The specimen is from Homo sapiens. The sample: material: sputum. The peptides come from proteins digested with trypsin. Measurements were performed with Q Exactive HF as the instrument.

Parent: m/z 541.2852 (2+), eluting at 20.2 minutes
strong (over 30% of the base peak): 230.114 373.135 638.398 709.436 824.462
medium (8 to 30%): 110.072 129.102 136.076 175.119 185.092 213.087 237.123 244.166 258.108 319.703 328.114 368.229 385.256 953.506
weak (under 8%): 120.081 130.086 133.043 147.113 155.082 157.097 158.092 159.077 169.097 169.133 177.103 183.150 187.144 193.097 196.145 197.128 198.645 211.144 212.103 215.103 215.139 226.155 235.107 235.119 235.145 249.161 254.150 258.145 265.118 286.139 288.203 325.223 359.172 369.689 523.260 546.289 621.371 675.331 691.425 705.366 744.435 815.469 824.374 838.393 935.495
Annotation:
- 129.102: int(GV-CO)
- 155.082: int(PG)
- 157.097: int(GV)
- 158.092: y1-NH3
- 169.097: int(AP)
- 169.133: int(VP-CO)
- 175.119: y1
- 183.150: int(PL-CO)
- 197.128: int(VP)
- 211.144: int(PL)
- 230.114: a2
- 254.150: int(PGV)
- 258.108: b2
- 288.203: y2
- 319.703: y6++
- 368.229: y3-NH3
- 373.135: b3
- 385.256: y3
- 621.371: y6-NH3
- 638.398: y6
- 709.436: y7
- 824.462: y8
- 935.495: y9-H2O
- 953.506: y9
Sequences that fit:
1. (cam)-AEDAPGVPLR (confidence 85%)
Modified residues: carbamidomethylation on the N-terminus | Molecular formula: C46H76N14O16 | Calculated mass: 1080.5564 Da | Explained intensity: 64% | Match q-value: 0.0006 | Protein match: Mucin-5AC (MUC5AC, P98088) | Location: 1431-1440 | Neutral mass: 1080.556 Da | Stretches of unproven order: P5-V7